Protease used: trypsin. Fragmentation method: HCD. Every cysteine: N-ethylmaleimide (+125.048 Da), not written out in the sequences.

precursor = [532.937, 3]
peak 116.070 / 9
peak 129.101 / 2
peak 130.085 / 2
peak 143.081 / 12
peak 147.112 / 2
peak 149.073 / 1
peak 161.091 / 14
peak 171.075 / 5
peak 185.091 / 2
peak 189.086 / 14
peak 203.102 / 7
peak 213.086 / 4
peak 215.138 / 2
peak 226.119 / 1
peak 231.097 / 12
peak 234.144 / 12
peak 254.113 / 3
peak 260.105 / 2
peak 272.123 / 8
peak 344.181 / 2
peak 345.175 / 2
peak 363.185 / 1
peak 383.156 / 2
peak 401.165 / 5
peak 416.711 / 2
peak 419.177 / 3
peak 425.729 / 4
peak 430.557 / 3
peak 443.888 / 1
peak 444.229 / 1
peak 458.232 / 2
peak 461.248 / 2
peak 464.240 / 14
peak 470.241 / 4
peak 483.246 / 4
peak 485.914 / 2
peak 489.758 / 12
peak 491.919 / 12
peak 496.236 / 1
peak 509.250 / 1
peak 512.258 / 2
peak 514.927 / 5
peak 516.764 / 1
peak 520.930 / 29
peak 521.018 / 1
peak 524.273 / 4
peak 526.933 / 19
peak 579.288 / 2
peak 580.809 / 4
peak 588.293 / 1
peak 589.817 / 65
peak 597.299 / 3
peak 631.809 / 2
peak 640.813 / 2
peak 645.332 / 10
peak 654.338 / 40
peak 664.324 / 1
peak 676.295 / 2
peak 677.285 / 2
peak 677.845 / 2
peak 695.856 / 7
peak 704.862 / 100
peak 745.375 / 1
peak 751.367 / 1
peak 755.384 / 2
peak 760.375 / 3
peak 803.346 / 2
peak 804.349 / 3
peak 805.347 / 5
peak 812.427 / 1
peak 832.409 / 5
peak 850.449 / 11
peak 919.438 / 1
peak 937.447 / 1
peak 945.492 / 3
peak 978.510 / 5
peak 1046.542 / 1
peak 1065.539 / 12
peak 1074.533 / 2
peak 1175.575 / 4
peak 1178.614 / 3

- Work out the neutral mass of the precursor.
  1595.789 Da; that is (m/z − 1.00728) times 3.

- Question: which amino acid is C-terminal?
  It is lysine (K).

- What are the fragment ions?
  147.112: y1+ | 234.144: y2+ | 363.185: y3+ | 597.299: y5+ | 850.449: y7+ | 425.729: y7++ | 461.248: y8++ | 978.510: y9+ | 489.758: y9++ | 1065.539: y10+ | 1178.614: y11+ | 589.817: y11++ | 654.338: y12++ | 704.862: y13++ | 470.241: y13+++ | 755.384: y14++ | 189.086: b2+ | 419.177: b4+ | 129.101: y1-H2O+ | 130.085: y1-NH3+ | 345.175: y3-H2O+ | 579.288: y5-H2O+ | 524.273: y10-H2O++ | 580.809: y11-H2O++ | 645.332: y12-H2O++ | 695.856: y13-H2O++ | 171.075: b2-H2O+ | 272.123: b3-H2O+ | 401.165: b4-H2O+ | 161.091: a2+ | 526.933: precursor-H2O+++ | 185.091: int TT-H2O | 203.102: int TT | 213.086: int TE-H2O | 226.119: int GAP | 231.097: int TE | 344.181: int TEI

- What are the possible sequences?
  STTEISGAPRPHESK - 99%